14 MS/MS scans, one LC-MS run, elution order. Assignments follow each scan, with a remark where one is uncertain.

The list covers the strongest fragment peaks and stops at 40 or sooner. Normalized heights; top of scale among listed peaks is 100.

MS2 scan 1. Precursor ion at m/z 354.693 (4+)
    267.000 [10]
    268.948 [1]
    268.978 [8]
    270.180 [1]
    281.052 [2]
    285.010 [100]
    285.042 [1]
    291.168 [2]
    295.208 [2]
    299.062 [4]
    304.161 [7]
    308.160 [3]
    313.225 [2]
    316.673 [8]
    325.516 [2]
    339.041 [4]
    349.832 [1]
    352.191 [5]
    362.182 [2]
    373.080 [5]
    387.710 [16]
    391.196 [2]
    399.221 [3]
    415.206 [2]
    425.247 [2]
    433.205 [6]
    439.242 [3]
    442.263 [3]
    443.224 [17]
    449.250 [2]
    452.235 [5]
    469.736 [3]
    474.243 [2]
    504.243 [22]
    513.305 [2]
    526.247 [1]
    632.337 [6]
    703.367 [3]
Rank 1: AKLEAEAAKAEER
Probability: 0.99
Close rivals: none in contention
Molecular formula: C59H102N18O22 | Organism: Myxococcus xanthus | Observed mass: 1414.743 Da
Annotation:
mz,ion
504.243,y4
443.224,y8-H2O^2
387.710,y7^2
316.673,y5^2
304.161,y2
433.205,y3
632.337,y5
452.235,y8^2
352.191,y6^2
308.160,y5-NH3^2
442.263,b4
513.305,b5
313.225,b3

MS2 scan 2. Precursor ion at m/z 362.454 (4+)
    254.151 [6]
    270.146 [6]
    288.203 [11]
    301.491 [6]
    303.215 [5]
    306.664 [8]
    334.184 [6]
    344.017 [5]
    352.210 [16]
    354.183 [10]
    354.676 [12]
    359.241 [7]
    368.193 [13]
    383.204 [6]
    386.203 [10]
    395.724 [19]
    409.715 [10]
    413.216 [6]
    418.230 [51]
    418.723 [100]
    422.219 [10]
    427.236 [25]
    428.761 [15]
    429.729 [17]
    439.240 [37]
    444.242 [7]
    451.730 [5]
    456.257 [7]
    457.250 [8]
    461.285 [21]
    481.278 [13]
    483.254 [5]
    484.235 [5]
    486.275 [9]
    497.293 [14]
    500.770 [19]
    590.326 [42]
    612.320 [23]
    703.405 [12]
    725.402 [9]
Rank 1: EKQIASSIESAKR
Probability: 0.99
Close rivals: none in contention
Molecular formula: C60H107N19O22 | Organism: Myxococcus xanthus | Observed mass: 1445.787 Da
Annotation:
mz,ion
590.326,y5
439.240,y8^2
461.285,y4
395.724,y7^2
352.210,y6^2
368.193,b3-H2O
481.278,b4-H2O
703.405,y6
386.203,b3
303.215,y2

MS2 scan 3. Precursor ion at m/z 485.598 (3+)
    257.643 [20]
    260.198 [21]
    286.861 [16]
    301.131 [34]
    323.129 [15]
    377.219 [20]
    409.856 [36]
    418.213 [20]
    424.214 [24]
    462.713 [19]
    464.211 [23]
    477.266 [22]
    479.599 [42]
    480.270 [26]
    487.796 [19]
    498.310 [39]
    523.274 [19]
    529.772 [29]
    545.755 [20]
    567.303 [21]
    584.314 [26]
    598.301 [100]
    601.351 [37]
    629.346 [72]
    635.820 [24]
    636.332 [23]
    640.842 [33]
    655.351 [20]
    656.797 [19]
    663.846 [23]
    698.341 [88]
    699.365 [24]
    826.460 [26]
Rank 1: VRELMKGEDHLK
Probability: 0.90
Close rivals: none in contention
Molecular formula: C62H107N19O19S | Organism: Myxococcus xanthus | Observed mass: 1453.772 Da
Annotation:
mz,ion
598.301,b10^2
629.346,b5
479.599,p-H2O^3
498.310,b4
601.351,a5
529.772,b9^2
260.198,y2

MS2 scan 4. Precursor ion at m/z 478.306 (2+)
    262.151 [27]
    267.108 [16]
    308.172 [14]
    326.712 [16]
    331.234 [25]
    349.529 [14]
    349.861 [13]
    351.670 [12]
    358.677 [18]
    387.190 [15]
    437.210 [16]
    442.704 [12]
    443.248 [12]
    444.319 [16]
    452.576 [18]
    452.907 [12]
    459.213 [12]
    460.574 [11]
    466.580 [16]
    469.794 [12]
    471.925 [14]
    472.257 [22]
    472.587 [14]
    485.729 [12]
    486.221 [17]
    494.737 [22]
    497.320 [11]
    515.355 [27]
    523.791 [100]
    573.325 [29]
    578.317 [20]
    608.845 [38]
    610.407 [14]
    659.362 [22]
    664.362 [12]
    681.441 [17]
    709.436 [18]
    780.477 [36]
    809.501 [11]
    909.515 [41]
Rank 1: RVGALIAQK
Probability: 0.90
Close rivals: none in contention
Molecular formula: C42H78N14O11 | Organism: Myxococcus xanthus | Observed mass: 954.597 Da
Annotation:
mz,ion
681.441,b7
610.407,b6
469.794,p-NH3^2
497.320,b5
809.501,b8

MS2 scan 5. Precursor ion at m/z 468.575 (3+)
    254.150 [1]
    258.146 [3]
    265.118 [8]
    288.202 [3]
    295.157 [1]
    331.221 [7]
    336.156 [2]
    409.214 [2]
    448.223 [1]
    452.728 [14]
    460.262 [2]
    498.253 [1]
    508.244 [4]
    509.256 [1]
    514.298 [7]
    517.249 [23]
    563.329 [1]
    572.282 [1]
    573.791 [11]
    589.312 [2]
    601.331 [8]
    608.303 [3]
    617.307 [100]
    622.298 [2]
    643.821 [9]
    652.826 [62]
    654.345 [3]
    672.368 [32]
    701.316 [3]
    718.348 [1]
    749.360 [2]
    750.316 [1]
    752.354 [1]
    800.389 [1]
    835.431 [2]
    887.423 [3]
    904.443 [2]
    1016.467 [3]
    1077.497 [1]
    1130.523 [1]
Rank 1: VASIESVEEERR
Probability: 0.99
Close rivals: none in contention
Molecular formula: C57H98N18O23 | Organism: Myxococcus xanthus | Observed mass: 1402.703 Da
Annotation:
mz,ion
617.307,y10^2
652.826,y11^2
517.249,y8^2
452.728,y7^2
573.791,y9^2
643.821,y11-H2O^2
331.221,y2
508.244,y8-H2O^2
608.303,y10-H2O^2
1016.467,y8-NH3
701.316,y5-NH3
887.423,y7-NH3
258.146,b3
460.262,y3
904.443,y7
409.214,y6^2
572.282,y4-NH3
718.348,y5
295.157,y4^2
800.389,y6-NH3
Probable second peptide in the scan: TYASPELR (2+, m/z 468.74): b2 265.118, y2 288.202, b3 336.156, y4 514.298, y5 601.331, y6 672.368, y7 835.431

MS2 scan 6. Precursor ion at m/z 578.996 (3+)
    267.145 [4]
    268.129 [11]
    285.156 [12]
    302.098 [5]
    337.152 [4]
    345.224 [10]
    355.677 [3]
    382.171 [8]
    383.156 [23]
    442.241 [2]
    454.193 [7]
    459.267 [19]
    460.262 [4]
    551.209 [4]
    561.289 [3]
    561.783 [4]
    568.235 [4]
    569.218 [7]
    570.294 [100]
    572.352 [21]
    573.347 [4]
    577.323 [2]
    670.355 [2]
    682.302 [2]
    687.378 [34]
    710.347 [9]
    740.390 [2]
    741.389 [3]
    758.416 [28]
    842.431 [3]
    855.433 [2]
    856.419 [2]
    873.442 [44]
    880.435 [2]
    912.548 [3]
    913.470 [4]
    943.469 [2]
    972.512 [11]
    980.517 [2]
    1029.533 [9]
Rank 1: IKVIVSGGSALPDDVHK
Probability: 0.60
Close rivals: none in contention
Observed mass: 1733.966 Da
Annotation:
mz,ion
710.347,y6
267.145,y2-NH3
912.548,b10
355.677,y6^2
Probable second peptide in the scan: QGVDADINGLR (2+, m/z 579.30): b3 285.156, y3 345.224, y4 459.267, y5 572.352, y6 687.378, y7 758.416, y8 873.442, y9 972.512, y10 1029.533

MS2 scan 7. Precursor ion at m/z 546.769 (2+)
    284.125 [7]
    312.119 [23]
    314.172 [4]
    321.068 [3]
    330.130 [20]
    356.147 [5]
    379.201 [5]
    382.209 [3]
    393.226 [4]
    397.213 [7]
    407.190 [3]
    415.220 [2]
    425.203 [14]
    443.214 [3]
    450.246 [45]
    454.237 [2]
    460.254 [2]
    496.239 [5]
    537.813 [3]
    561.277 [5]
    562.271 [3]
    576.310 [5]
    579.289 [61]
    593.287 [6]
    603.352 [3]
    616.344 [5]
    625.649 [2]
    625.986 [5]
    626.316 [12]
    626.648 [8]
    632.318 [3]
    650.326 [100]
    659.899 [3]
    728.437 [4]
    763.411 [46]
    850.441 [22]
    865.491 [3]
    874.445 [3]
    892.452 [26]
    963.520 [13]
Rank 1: EAELAEGFAR
Probability: 0.99
Close rivals: none in contention
Molecular formula: C47H73N13O17 | Organism: Myxococcus xanthus | Observed mass: 1091.523 Da
Annotation:
mz,ion
650.326,y6
579.289,y5
763.411,y7
450.246,y4
892.452,y8
312.119,b3-H2O
330.130,b3
425.203,b4-H2O
561.277,y5-H2O
496.239,b5-H2O
393.226,y3
314.172,internal-AEL
874.445,y8-H2O
382.209,y7^2
443.214,b4
632.318,y6-H2O
415.220,a4

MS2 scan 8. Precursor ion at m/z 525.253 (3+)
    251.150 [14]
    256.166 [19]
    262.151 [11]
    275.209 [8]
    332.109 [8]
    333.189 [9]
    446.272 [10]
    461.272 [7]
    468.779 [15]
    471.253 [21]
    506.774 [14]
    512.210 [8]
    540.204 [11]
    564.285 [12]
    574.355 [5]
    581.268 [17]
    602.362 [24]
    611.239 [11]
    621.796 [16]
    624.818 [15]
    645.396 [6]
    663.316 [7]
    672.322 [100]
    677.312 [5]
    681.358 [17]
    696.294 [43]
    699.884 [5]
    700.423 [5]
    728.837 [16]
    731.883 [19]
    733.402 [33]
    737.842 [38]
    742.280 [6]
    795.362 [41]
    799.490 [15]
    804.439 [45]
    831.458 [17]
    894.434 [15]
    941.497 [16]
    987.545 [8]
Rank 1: VMTDDAHAMGVLGTR
Probability: 0.99
Close rivals: none in contention
Molecular formula: C64H108N20O22S2 | Organism: Myxococcus xanthus | Observed mass: 1572.737 Da
Annotation:
mz,ion
672.322,y13^2
804.439,y8
737.842,y14^2
733.402,y7
602.362,y6
471.253,y9^2
621.796,y12^2
728.837,y14-H2O^2
941.497,y9
506.774,y10^2
564.285,y11^2
446.272,y4
333.189,y3
332.109,internal-TDD
663.316,y13-H2O^2
Probable second peptide in the scan: ITLNM(+15.99)GVGEAIADKK (3+, m/z 525.95): y2 275.209, y4 461.272, y5 574.355, y6 645.396, y8 831.458, y10 987.545

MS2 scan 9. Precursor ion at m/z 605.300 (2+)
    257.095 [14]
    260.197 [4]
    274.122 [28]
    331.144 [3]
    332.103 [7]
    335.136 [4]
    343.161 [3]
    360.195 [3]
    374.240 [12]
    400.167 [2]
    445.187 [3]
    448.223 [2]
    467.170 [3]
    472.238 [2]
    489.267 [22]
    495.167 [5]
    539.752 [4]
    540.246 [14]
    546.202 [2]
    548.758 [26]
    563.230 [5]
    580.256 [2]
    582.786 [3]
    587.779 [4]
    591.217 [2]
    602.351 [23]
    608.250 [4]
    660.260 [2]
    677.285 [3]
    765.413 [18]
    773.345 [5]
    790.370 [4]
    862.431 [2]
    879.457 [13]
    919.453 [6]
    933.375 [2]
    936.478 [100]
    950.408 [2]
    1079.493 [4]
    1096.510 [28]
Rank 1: LC(+57.02)GNYIDNIK
Probability: 0.99
Close rivals: none in contention
Molecular formula: C52H84N14O17S | Organism: Myxococcus xanthus | Observed mass: 1208.585 Da
Annotation:
mz,ion
936.478,y8
1096.510,y9
274.122,b2
548.758,y9^2
602.351,y5
489.267,y4
765.413,y6
540.246,y9-NH3^2
879.457,y7
374.240,y3
332.103,internal-C(+57.02)GN
919.453,y8-NH3
495.167,internal-C(+57.02)GNY
335.136,internal-GNY
539.752,y9-H2O^2
608.250,b5
260.197,y2
331.144,b3
445.187,b4
343.161,internal-IDN
580.256,a5
933.375,b8-NH3
950.408,b8
472.238,y4-NH3
862.431,y7-NH3

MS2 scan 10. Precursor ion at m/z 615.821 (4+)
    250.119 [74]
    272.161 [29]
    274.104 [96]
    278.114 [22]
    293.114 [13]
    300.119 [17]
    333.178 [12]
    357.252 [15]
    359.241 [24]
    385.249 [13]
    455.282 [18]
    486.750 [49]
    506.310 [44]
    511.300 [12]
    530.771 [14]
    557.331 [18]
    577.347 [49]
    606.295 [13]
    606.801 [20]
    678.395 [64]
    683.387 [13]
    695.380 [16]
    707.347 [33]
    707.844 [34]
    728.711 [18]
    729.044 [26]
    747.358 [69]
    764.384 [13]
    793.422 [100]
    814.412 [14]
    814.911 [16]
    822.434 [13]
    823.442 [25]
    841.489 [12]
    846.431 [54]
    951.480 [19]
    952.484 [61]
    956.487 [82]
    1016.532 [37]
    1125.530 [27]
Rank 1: YLTEEHVGRPVVVM(+15.99)NYPEAIK
Probability: 0.60
Close rivals: none in contention
Observed mass: 2459.255 Da
Annotation:
mz,ion
952.484,b16^2
729.044,y19^3+i
557.331,y5
728.711,y19^3

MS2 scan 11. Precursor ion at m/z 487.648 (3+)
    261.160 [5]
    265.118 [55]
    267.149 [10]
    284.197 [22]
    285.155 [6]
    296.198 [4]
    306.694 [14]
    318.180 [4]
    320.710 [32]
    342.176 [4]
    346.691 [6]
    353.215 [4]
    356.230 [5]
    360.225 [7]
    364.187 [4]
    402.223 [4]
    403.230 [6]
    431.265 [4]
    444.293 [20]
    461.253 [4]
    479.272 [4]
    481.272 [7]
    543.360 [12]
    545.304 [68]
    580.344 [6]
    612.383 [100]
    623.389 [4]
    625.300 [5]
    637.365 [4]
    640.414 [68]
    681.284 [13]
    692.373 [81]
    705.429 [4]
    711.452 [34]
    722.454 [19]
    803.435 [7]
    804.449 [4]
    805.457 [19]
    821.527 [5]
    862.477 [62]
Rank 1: LKPVVGQVPVGLVR
Probability: 0.90
Close rivals: none in contention
Molecular formula: C68H121N19O16 | Organism: Myxococcus xanthus | Observed mass: 1459.922 Da
Annotation:
mz,ion
640.414,y6
320.710,y6^2
444.293,y4
722.454,b7
543.360,y5
580.344,internal-PVVGQV
285.155,internal-VGQ
821.527,b8
296.198,internal-PVV
705.429,b7-NH3
353.215,b7-NH3^2
623.389,y6-NH3

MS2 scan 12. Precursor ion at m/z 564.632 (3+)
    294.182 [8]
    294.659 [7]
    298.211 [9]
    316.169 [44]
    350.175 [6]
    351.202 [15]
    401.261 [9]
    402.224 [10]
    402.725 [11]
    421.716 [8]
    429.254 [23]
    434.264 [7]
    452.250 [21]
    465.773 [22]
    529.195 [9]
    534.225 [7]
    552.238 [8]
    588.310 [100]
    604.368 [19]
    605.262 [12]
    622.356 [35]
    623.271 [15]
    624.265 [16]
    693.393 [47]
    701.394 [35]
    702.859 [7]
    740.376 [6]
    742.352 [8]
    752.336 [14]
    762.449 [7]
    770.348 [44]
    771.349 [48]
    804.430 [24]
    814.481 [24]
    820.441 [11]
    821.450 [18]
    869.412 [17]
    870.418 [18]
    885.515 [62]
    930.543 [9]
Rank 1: VLPNFTAESEGITSVK
Probability: 0.90
Close rivals: none in contention
Molecular formula: C75H122N18O26 | Organism: Myxococcus xanthus | Observed mass: 1690.874 Da
Annotation:
mz,ion
604.368,y6
820.441,y8
434.264,y4
740.376,y14^2
Probable second peptide in the scan: EDVHAAFVQAGLTGFK (3+, m/z 563.96): y2 294.182, y3 351.202, y4 452.250, b5 552.238, y6 622.356, y7 693.393, b7 770.348, y8 821.450, b8 869.412

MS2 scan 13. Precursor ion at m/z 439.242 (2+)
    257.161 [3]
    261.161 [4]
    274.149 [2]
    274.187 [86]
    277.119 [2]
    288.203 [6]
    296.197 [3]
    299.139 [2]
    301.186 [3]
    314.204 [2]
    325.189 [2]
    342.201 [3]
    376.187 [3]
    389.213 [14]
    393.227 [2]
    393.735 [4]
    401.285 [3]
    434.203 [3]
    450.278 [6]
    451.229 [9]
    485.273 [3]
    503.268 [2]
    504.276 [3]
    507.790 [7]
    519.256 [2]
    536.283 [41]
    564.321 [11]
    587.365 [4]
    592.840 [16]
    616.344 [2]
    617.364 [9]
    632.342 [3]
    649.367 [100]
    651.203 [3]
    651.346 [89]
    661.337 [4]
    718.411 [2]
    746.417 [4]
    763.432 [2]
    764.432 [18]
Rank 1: DILFDVR
Probability: 0.98
Close rivals: none in contention
Molecular formula: C40H64N10O12 | Organism: Myxococcus xanthus | Observed mass: 876.469 Da
Annotation:
mz,ion
649.367,y5
274.187,y2
536.283,y4
389.213,y3
261.161,internal-LF
257.161,y2-NH3
342.201,b3
376.187,internal-LFD
632.342,y5-NH3
325.189,y5^2
314.204,a3
519.256,y4-NH3

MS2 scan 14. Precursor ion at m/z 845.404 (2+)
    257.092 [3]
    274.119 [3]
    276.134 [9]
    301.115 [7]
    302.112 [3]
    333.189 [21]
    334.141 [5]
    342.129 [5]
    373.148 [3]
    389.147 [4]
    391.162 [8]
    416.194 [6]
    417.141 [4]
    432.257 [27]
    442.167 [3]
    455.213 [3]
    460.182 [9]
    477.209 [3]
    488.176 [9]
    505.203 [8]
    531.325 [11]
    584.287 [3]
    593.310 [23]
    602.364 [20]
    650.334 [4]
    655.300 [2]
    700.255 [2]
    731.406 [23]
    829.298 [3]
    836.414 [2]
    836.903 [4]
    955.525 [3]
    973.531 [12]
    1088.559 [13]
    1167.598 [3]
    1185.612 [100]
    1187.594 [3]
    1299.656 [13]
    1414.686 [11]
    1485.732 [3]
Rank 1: GFADNPDELEAVVTGR
Probability: 0.99
Close rivals: none in contention
Molecular formula: C72H112N20O27 | Organism: Myxococcus xanthus | Observed mass: 1688.793 Da
Annotation:
mz,ion
1185.612,y11
432.257,y4
731.406,y7
593.310,y11^2
333.189,y3
602.364,y6
1088.559,y10
1299.656,y12
973.531,y9
1414.686,y13
531.325,y5
488.176,b5-NH3
276.134,b3
391.162,b4
505.203,b5
301.115,internal-ADN
342.129,internal-PDE
334.141,internal-FAD
650.334,y12^2
836.903,p-NH3^2
829.298,b8-NH3
1485.732,y14
455.213,internal-PDEL
955.525,y9-H2O
477.209,a5
1167.598,y11-H2O
373.148,b4-H2O
700.255,b7-NH3

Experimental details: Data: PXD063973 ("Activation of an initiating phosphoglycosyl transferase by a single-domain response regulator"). Origin (species): Myxococcus xanthus DK 1622. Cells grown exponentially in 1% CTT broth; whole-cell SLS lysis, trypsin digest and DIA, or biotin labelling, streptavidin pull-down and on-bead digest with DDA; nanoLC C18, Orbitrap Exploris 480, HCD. Experimental condition: strain: DK1622 background; material: cells. Protease: trypsin. The measurements used Orbitrap Exploris 480 as the mass spectrometer and HCD for fragmentation.